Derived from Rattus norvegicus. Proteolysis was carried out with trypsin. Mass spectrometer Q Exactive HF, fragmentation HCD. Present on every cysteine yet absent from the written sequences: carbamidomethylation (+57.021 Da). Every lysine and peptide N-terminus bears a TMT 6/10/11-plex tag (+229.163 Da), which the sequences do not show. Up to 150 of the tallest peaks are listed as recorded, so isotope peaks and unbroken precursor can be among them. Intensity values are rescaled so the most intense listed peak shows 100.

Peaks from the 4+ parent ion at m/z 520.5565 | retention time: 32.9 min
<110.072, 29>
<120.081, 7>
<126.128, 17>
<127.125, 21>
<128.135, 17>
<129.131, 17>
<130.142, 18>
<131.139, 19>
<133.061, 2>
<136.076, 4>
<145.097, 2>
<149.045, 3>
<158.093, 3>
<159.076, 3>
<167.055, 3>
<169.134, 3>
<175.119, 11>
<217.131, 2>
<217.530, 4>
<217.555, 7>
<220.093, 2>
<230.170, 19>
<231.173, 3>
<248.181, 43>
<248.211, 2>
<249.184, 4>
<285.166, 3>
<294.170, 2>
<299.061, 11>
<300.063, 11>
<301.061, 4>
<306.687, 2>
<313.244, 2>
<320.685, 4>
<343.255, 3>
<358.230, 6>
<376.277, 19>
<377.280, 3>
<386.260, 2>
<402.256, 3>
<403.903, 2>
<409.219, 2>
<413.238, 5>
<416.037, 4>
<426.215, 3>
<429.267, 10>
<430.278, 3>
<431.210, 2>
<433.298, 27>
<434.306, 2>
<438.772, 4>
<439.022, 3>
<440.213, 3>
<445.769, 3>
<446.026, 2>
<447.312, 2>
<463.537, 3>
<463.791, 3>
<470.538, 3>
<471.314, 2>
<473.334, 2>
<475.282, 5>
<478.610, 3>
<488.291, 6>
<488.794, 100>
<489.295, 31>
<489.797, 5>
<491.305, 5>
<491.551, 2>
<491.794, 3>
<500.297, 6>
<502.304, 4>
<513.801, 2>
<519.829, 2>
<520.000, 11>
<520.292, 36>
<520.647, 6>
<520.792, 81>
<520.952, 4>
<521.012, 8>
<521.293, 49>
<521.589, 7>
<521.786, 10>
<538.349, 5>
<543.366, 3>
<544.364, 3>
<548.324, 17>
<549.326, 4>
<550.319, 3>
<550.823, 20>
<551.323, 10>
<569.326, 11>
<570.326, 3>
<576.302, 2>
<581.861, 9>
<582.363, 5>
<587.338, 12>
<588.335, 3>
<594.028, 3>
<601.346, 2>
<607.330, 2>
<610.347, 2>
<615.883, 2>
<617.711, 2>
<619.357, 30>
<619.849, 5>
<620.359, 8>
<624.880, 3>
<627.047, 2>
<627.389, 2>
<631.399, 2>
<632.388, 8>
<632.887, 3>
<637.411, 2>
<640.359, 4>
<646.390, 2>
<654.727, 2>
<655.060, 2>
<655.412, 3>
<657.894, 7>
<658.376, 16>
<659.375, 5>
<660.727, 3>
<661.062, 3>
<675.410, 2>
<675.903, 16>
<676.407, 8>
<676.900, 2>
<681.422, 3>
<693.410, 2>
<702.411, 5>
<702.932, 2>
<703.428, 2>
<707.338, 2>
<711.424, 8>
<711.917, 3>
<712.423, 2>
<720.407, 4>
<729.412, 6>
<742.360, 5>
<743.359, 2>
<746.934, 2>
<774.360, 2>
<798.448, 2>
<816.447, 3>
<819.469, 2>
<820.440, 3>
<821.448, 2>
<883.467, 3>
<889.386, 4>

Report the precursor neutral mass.
The expression (m/z − 1.00728) × 4 evaluates to 2078.197 Da.

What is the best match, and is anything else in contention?
QAASAASTSVKPIFSR - confident

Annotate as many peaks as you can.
{"175.119": "y(1)+ +R", "409.219": "y(3)+ +FS", "619.357": "y(5)+ +PI", "538.349": "y(7)++ +VK", "581.861": "y(8)++ +S", "632.388": "y(9)++ +T", "675.903": "y(10)++ +S", "711.424": "y(11)++ +A", "746.934": "y(12)++ +A", "358.230": "b(1)+ +Q", "429.267": "b(2)+ +A", "500.297": "b(3)+ +A", "587.338": "b(4)+ +S", "658.376": "b(5)+ +A", "729.412": "b(6)+ +A", "816.447": "b(7)+ +S", "158.093": "y(1)-NH3+", "601.346": "y(5)-H2O+", "702.411": "y(11)-H2O++", "569.326": "b(4)-H2O+", "640.359": "b(5)-H2O+", "544.364": "internal-SVK", "120.081": "imm F", "230.170": "intact tag", "126.128": "reporter ion", "127.125": "reporter ion", "128.135": "reporter ion", "129.131": "reporter ion", "130.142": "reporter ion", "131.139": "reporter ion", "231.173": "intact tag iso1", "570.326": "b(4)-H2O+ iso1", "582.363": "y(8)++ iso1", "620.359": "y(5)+ iso1", "632.887": "y(9)++ iso1", "659.375": "b(5)+ iso1", "676.407": "y(10)++ iso1"}

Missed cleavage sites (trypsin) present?
No, none.